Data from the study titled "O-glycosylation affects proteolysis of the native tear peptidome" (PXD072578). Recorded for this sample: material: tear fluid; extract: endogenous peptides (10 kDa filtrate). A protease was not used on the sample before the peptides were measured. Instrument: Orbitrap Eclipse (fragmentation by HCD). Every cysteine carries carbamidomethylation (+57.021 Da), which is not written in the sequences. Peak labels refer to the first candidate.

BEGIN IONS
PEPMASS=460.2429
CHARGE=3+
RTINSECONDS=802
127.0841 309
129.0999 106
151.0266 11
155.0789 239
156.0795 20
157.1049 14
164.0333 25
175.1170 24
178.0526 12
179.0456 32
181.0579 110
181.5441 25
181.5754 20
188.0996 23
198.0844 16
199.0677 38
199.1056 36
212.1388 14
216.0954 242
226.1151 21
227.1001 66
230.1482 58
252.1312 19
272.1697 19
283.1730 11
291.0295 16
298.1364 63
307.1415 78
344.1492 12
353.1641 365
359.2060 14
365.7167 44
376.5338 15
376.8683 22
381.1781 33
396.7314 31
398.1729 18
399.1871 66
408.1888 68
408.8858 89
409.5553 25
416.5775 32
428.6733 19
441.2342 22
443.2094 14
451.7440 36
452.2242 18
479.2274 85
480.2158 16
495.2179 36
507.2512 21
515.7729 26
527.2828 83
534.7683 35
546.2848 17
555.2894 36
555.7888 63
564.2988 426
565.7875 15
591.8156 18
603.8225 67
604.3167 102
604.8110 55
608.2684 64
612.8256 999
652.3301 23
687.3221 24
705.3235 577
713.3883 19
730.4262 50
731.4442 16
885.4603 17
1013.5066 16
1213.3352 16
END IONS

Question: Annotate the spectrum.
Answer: 175.1170 = y(1) +R, 272.1697 = y(2) +P, 359.2060 = y(3) +S, 730.4262 = y(6) +KSR, 365.7167 = y(6)++, 451.7440 = y(8)++ +GD, 515.7729 = y(9)++ +Q, 564.2988 = y(10)++ +P, 376.5338 = y(10)+++, 612.8256 = y(11)++ +P, 408.8858 = y(11)+++, 441.2342 = y(12)+++ +P, 155.0789 = b(2) +GP, 252.1312 = b(3) +P, 713.3883 = y(6)-NH3, 885.4603 = y(8)-NH3, 1013.5066 = y(9)-NH3, 507.2512 = y(9)-NH3++, 555.2894 = y(10)-H2O++, 555.7888 = y(10)-NH3++, 603.8225 = y(11)-H2O++, 604.3167 = y(11)-NH3++, 652.3301 = y(12)-H2O++, 127.0841 = a(2), 226.1151 = internal PQ, 495.2179 = internal PPQGD

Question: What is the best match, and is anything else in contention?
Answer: GPPPQGDKSRSPR, very high, 99%